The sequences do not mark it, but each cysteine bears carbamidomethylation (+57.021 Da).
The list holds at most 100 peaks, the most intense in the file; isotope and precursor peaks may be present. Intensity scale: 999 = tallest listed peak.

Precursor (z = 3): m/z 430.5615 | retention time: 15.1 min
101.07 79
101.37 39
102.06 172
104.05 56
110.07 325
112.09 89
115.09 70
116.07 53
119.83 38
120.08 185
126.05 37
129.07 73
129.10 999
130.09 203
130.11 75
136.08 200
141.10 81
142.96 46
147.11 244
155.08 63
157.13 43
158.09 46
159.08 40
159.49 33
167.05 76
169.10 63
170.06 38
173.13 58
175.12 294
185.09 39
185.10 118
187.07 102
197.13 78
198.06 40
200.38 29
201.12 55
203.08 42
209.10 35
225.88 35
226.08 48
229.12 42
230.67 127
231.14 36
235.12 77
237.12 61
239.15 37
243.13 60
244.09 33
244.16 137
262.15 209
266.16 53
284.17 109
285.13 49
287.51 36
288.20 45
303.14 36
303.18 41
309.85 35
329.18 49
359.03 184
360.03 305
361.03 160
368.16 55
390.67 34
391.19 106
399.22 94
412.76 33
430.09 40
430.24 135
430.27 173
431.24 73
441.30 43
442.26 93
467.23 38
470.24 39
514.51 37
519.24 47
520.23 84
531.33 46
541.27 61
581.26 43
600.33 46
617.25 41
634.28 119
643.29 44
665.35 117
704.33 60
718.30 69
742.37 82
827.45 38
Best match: AKEILTNEESR [90%]
Precursor error: +0.3 ppm; Matched intensity: 17%; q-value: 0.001; From protein: DnaJ homolog subfamily C member 12 (DNAJC12, Q9UKB3); Precursor neutral mass: 1288.663 Da; Order not shown by the fragments: A1-E3, L5-T6
Fragment assignments: 102.06 (imm. E), 112.09 (imm. R-NH3), 158.09 (y1-NH3), 175.12 (y1), 262.15 (y2), 329.18 (b3), 391.19 (y3), 442.26 (b4), 520.23 (y4), 617.25 (y5-NH3), 634.28 (y5), 718.30 (y6-NH3)

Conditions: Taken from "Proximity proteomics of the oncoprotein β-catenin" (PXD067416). This sample is of Homo sapiens origin. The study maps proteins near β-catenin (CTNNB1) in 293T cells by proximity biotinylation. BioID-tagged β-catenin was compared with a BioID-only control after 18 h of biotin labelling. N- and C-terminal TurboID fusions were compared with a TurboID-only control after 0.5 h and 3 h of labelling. Sample conditions: strain: HEK293T; material: cells, streptavidin pull-down of biotinylated proteins; treatment: biotin; dose: 500 µM biotin; time: 3 h biotin labelling; medium: DMEM with 10% fetal bovine serum. Peptides were produced with trypsin as the protease. Fragment spectra were generated by HCD and measured on LTQ Orbitrap Velos.